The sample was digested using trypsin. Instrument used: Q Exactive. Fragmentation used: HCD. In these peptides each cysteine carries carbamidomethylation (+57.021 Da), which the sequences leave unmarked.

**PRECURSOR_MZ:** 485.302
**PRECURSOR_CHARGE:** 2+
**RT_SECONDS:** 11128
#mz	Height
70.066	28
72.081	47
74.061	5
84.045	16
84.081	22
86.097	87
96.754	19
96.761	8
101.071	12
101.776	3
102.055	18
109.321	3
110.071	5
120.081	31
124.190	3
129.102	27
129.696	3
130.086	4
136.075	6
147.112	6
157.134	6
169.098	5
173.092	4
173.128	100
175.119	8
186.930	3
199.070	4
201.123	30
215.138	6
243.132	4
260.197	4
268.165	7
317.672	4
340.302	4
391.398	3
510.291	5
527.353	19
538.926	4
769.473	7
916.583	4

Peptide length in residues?
The peptide has 9 residues.

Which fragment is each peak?
173.128 a2 | 86.097 L/I immonium | 72.081 V immonium | 201.123 b2 | 70.066 P immonium | 129.102 y1-H2O | 84.081 K-NH3 immonium | 527.353 y5 | 102.055 E immonium | 84.045 E-H2O immonium | 769.473 y7 | 268.165 int(PAV) | 215.138 int(EL-CO) | 147.112 y1 | 169.098 int(PA) | 74.061 a1 | 260.197 y2 | 130.086 y1-NH3 | 243.132 int(EL)

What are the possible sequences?
TVELPAVIK
Confidence: 95%
Alternative assignments: none close

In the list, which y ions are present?
y1, y2, y5 and y7.

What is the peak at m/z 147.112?
What appears at m/z 147.112 is y1, namely the last residue (K), charge 1+.

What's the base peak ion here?
Ion a2 is the peak at m/z 173.128: the first 2 residues (TV), charge 1+, minus CO.

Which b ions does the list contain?
b2.